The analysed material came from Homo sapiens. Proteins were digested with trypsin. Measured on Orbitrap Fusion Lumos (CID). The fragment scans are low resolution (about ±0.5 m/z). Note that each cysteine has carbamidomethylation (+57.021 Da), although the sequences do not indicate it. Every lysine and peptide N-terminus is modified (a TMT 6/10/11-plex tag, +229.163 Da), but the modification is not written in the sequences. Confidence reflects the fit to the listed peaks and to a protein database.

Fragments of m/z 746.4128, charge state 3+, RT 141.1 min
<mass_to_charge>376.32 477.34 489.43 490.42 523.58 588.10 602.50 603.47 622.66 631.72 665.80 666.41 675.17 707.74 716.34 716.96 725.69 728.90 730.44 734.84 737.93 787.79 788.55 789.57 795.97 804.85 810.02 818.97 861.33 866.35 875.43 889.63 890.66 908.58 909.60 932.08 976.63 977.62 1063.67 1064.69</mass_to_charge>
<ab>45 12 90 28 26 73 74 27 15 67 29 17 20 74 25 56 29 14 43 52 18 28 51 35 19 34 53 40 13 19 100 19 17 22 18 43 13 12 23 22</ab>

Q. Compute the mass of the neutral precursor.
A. Subtract 1.00728 from the m/z and multiply the result by 3: 2236.217 Da.

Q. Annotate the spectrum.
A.
* 376.32 = y1
* 489.43 = y2
* 602.50 = y3
* 788.55 = y4
* 889.63 = y5
* 976.63 = y6
* 1063.67 = y7
* 908.58 = b6
* 588.10 = b8 2+
* 675.17 = b10 2+
* 725.69 = b11 2+
* 875.43 = b13 2+
* 523.58 = b7 2+ or y7-H2O 2+
* 665.80 = y9 2+ or b10-H2O 2+
* 490.42 = y2 isotope
* 603.47 = y3 isotope

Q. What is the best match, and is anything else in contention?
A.
  LYSSIDHESSTWIIK - 99%

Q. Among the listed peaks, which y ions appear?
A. y1, y2, y3, y4, y5, y6 and y7.